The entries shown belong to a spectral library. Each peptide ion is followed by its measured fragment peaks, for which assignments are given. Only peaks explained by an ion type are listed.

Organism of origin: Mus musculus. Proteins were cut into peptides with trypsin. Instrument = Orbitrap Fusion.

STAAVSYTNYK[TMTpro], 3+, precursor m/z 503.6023
136.076 85 Y immonium
161.092 16 a2+
171.077 33 b2-H2O+
189.088 11 b2+
242.114 38 b3-H2O+
260.125 15 b3+
305.216 20 intact tag
331.163 21 b4+
451.321 100 y1+
614.386 30 y2+
812.449 12 y4-NH3+
P(correct): 0.99

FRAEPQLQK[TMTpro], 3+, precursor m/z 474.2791
120.081 8 F immonium
198.124 5 internal-PQ-CO
209.093 4 internal-EP-H2O
226.119 23 internal-PQ
227.104 5 internal-EP
242.151 4 internal-QL
252.633 6 b4++
281.680 7 y2-NH3++
287.151 33 b2-NH3+
301.159 19 b5++
304.178 13 b2+
305.215 19 intact tag
347.220 8 a3+
358.188 8 b3-NH3+
375.215 11 b3+
451.321 62 y1+
454.244 4 internal-RAEP
476.263 36 a4+
486.247 5 b4-H2O+
487.231 7 b4-NH3+
504.258 100 b4+
561.369 5 y2-H2O+
562.353 24 y2-NH3+
579.380 37 y2+
601.311 10 b5+
692.464 9 y3+
701.375 50 a6+
729.370 62 b6+
814.460 22 a7+
842.454 6 b7+
P(correct): 0.99